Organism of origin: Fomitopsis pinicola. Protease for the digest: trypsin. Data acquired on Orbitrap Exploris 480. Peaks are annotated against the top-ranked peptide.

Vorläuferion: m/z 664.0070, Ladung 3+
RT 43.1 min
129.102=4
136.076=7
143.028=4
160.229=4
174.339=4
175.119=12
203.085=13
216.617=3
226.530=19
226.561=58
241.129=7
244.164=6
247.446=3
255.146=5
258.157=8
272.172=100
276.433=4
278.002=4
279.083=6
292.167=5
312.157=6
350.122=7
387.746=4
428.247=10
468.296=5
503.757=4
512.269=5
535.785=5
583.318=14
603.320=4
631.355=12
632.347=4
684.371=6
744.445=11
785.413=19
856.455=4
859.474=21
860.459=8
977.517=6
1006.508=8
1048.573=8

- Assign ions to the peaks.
  y1 (175.119), y2 (272.172), y5 (583.318), y5 2+ (292.167), y6 (684.371), y7 (785.413), y8 (856.455), b2 (258.157), b4 (468.296), b5 (631.355), b6 (744.445), b7 (859.474), b8 (1006.508), b8 2+ (503.757), y2-NH3 (255.146), b2-NH3 (241.129), int. PVD (312.157), imm(Y) (136.076)

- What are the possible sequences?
    TRPIYLDM[+15.9949]QATTPVDPR (99%)

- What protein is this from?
  cysteine desulfurase (FOMPIDRAFT_1024412, S8E6L1, Fomitopsis schrenkii), residues 82 to 98.

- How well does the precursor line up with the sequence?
  The theoretical value, m/z 664.0069, yields a relative error of +0.1 ppm.

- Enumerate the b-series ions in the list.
  b2, b4, b5, b6, b7 and b8.